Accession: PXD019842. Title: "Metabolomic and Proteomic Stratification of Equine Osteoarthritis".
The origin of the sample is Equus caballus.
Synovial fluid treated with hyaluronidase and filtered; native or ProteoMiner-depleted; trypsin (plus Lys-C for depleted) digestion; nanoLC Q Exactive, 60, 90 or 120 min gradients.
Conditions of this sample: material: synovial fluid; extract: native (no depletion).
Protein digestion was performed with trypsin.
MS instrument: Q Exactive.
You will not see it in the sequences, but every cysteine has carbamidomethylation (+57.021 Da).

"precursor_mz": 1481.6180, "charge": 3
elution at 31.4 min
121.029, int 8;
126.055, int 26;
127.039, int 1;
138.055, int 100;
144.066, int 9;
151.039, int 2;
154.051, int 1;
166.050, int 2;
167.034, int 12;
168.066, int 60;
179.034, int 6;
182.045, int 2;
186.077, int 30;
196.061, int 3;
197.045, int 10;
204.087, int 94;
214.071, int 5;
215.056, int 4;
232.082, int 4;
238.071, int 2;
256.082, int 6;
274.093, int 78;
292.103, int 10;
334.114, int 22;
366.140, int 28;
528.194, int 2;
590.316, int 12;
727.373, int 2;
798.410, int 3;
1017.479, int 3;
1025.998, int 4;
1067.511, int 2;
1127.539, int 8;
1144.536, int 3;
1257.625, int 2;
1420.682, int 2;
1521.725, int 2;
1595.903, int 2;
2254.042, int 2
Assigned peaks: y6 590.32, y7 727.37, y8 798.41, y11 1144.54, y12 1257.63, y13 1420.68, y14 1521.73, HexNAc fragment oxonium 138.06, HexNAc fragment oxonium 144.07, HexNAc-2H2O oxonium 168.07, HexNAc-H2O oxonium 186.08, HexNAc oxonium 204.09, NeuAc-H2O oxonium 274.09, NeuAc oxonium 292.10, HexHexNAc oxonium 366.14, Hex2HexNAc oxonium 528.19, Y0^2+ 1026.00, Y1^2+ 1127.54, Y1 2254.04
First choice: SSLNQTYICSVAHPASSTK, glycosylated (about 2392 Da of glycan, composition uncertain)
How sure: 90%
Observed mass: 4441.832 Da